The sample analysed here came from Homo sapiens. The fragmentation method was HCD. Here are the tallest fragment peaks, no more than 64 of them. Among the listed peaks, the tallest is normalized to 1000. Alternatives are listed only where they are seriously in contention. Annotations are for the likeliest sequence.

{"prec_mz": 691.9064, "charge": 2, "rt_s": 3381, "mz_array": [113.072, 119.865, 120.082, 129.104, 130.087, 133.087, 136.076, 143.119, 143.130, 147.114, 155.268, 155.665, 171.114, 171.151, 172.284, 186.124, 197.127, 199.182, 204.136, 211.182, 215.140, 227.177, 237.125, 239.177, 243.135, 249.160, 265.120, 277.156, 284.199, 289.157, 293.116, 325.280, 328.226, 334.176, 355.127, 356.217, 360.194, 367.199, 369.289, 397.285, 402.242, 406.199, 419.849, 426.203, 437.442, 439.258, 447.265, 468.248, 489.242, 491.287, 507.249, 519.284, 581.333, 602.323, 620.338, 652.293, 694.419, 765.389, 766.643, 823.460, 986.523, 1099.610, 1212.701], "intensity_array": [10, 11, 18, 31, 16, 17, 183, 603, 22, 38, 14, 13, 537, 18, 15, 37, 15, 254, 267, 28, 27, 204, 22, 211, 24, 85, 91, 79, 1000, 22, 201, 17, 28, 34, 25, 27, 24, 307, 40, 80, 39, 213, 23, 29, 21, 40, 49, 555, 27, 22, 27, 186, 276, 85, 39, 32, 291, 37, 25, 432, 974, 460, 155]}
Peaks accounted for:
y1: 147.11
y2: 204.14
y3: 367.20
y4: 468.25
y5: 581.33
y6: 694.42
y7: 823.46
y8: 986.52
y9: 1099.61
y10: 1212.70
b2: 171.11
b3: 284.20
b4: 397.29
y1-H2O: 129.10
y1-NH3: 130.09
y2-H2O: 186.12
a2: 143.12
a4: 369.29
internal IL-CO: 199.18
internal IT: 215.14
internal IL: 227.18
internal TY-CO: 237.13
internal EI: 243.14
internal LY-CO: 249.16
internal TY: 265.12
internal LY: 277.16
internal YE: 293.12
internal IIT: 328.23
internal EII: 356.22
internal LYE: 406.20
internal IITY: 491.29
internal LLYE: 519.28
imm. Y: 136.08
Rank 1: GILLYEIITYGK
Estimated confidence: 0.99
Other possibilities: nothing close
PTMs: none | Molecular formula: C67H107N13O18 | Calculated monoisotopic mass: 1381.7857 Da | Error: +9.1 ppm | Matched intensity: 89% | Protein match: Tyrosine-protein kinase FRK (FRK, P42685) | Species: Homo sapiens